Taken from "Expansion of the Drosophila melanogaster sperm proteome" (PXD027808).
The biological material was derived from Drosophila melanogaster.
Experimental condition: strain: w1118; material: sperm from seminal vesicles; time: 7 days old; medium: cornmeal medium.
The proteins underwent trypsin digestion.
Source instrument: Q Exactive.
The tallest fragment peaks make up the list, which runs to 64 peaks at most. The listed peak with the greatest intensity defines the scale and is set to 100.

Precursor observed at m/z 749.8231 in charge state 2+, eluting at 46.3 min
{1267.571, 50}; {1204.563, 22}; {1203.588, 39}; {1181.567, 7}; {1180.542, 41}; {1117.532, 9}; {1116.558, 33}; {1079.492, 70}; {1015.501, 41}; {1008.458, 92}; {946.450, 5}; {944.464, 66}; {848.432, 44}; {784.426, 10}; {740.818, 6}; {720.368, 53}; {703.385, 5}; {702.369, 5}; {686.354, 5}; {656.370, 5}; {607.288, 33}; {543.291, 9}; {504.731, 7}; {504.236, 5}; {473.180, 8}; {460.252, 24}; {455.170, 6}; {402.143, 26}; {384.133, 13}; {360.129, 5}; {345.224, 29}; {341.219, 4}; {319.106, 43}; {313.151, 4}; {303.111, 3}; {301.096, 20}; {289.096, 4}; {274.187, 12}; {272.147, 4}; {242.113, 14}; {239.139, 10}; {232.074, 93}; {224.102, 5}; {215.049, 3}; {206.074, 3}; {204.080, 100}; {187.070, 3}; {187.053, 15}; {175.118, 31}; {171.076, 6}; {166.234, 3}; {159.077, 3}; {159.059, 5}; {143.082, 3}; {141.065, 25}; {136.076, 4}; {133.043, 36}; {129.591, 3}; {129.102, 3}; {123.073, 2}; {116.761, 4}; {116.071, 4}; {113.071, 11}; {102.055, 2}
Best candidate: C[Carbamidomethyl]ASTAC[Carbamidomethyl]QIM[Oxidation]DAVR 99%
Modified residues: carbamidomethylation on C1, carbamidomethylation on C6 and oxidation on M9; Calculated mass: 1497.6374 Da; Share of listed intensity explained: 78%; Bonds covered: 11 of 12; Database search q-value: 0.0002; Protein: AT28824p (Pgm2a, Q86NU8); Location: 55-67; Neutral mass: 1497.632 Da; Stretches of unproven order: C1-A2
Labelled peaks: a2 204.080, b2 232.074, y8 1008.458, y9 1079.492, y8-CH4SO 944.464, y6 720.368, y11 1267.571, y7 848.432, b3 319.106, y10 1180.542, y9-CH4SO 1015.501, a1 133.043, y5 607.288, y1 175.118, y3 345.224, b4-H2O 402.143, int. AS-H2O 141.065, y4 460.252, b3-H2O 301.096, y2 274.187, y7-CH4SO 784.426, y5-CH4SO 543.291, b5-H2O 473.180, y8++ 504.731, precursor-H2O++ 740.818, y6-CH4SO 656.370, int. C[Carbamidomethyl]Q 289.096, int. AS 159.077, int. DA 187.070